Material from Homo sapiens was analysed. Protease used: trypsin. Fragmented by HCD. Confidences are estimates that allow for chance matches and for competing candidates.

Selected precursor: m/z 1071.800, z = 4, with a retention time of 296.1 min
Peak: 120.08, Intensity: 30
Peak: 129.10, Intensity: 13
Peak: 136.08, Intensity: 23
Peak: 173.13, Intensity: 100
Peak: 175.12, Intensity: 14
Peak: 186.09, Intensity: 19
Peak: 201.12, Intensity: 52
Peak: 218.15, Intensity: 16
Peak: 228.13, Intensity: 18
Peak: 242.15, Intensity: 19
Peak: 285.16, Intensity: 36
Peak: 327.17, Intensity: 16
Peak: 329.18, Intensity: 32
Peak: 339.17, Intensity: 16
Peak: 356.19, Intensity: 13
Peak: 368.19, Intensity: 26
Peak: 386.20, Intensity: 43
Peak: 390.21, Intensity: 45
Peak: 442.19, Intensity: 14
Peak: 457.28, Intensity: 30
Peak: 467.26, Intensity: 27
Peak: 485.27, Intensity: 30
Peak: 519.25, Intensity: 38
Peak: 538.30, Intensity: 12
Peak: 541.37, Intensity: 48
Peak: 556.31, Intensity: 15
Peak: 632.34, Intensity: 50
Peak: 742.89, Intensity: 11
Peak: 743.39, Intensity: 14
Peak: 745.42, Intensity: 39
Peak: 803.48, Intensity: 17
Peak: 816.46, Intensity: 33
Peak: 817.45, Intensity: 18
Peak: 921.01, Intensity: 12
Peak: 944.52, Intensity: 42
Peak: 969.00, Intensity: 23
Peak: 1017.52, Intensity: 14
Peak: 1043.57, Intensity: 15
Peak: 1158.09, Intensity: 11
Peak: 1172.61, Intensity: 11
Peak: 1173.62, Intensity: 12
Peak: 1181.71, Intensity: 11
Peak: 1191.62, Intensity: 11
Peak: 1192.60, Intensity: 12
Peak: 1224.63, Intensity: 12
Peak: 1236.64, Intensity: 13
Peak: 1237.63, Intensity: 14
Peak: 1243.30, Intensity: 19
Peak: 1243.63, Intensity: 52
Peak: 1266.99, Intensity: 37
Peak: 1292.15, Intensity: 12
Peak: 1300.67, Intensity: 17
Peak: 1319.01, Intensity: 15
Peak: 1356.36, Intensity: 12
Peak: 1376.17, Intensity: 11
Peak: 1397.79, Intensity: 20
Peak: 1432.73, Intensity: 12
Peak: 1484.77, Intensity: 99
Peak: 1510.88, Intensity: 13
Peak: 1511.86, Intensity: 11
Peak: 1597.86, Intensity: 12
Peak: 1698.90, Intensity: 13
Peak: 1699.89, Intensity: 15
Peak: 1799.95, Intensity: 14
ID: SLQGVAGVQ(+0.98)DVEVHLEDQMVLVHTTLPSQEVQALLEGTGR (confidence 45%); else SLQGVAGVQDVEVHLEDQMVLVHTTLPSQEVQALLEGTGR selected as M+1 (confidence 30%); else SLQGVAGVQDVEVHLEDQ(+0.98)MVLVHTTLPSQEVQALLEGTGR (confidence 20%)
Protein match: Copper chaperone for superoxide dismutase (CCS, O14618); Protein positions: 32-71; Precursor neutral mass: 4283.171 Da
Ions assigned for the first candidate: 173.13 a2 | 175.12 y1 | 186.09 QG internal | 201.12 b2 | 228.13 VQ internal | 242.15 LQ internal | 285.16 QGV internal | 329.18 b3 | 356.19 QGVA internal | 368.19 b4-18 | 386.20 b4 | 390.21 y4 | 442.19 PSQE internal | 457.28 a5 | 467.26 b5-18 | 485.27 b5 | 519.25 y5 | 538.30 b6-18 | 556.31 b6 | 632.34 y6 | 742.89 y14(2+) | 743.39 y14(2+) 13C | 745.42 y7 | 816.46 y8 | 944.52 y9 | 969.00 y18(2+) | 1043.57 y10 | 1172.61 y11 | 1173.62 y11 13C | 1191.62 y32(3+) | 1224.63 y33(3+) | 1243.63 y34(3+) | 1300.67 y12 | 1432.73 y26(2+) | 1484.77 y14 | 1597.86 y15 | 1698.90 y16 | 1799.95 y17